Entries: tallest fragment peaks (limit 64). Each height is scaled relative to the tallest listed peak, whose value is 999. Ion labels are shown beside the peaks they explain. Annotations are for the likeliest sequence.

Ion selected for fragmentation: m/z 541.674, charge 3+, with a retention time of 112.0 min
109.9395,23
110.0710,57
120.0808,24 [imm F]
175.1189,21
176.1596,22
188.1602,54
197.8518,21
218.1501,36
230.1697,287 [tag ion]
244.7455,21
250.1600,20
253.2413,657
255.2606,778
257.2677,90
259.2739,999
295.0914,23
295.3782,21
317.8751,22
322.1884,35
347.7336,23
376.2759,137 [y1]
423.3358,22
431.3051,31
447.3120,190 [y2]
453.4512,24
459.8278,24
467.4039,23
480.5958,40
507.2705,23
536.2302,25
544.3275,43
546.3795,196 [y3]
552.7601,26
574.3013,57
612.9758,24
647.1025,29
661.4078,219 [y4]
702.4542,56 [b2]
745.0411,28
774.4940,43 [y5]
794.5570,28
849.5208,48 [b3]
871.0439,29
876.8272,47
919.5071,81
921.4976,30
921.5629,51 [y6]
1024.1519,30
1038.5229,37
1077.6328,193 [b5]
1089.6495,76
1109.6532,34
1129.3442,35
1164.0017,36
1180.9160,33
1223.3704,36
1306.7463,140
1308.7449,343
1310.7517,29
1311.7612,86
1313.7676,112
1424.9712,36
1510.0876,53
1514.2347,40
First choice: [+229.1629]-K[+229.1629]DFIDVAK[+229.1629]
Confidence: very high, 99%
Chemical formula: C67[13C]12H130N13[15N]3O19
Theoretical neutral mass: 1622.0012 Da
Share of listed intensity explained: 23%
Cleavages seen: 6 of 7
Organism: Mytilus galloprovincialis
Observed mass: 1622.000 Da
Residues the ladder does not order: K1-D2

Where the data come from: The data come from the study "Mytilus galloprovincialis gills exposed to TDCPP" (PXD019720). Sample: Mytilus galloprovincialis. Sample details: run type: fraction series; material: gills; mixed conditions: control, solvent control (acetone) and TDCPP 10 µg/L at 7 and 28 days; extract: high pH reversed-phase peptide fraction; fraction: fraction 6. enzyme=trypsin. Acquisition was done on LTQ Orbitrap Elite.